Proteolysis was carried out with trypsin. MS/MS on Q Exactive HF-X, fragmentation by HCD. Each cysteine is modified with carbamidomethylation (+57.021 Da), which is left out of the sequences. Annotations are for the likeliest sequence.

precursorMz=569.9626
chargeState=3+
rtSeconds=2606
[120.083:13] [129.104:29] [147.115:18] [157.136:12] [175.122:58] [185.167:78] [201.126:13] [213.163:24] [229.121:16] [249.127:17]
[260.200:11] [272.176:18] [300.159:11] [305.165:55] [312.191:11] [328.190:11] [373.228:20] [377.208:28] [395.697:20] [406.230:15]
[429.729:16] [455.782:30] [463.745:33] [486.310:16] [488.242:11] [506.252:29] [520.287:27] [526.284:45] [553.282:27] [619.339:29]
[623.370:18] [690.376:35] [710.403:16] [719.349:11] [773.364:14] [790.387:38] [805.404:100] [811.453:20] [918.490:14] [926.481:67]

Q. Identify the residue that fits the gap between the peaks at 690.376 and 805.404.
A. Subtraction gives 115.028, which matches the residue mass of aspartate (D) (115.027).

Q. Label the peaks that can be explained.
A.
ion	m/z
y1	147.115
y3	377.208
y4	506.252
y5	619.339
y6	690.376
y7	805.404
y8	918.490
b6	719.349
b7	790.387
b7(2+)	395.697
y1-18	129.104
y4-18	488.242
b7-17	773.364
int(ALD)	300.159

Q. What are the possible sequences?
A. SKEM(ox)LNALDALETEK [0.99]

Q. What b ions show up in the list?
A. b6 and b7.

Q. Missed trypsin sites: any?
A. Missed cleavage count: 1; located after K2.

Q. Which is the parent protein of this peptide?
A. Transcription termination/antitermination protein NusA (nusA, A0AAW8R895, Carnobacterium divergens), residues 2 to 16 (shared; other genes: 1).

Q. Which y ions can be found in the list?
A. y1, y3, y4, y5, y6, y7 and y8.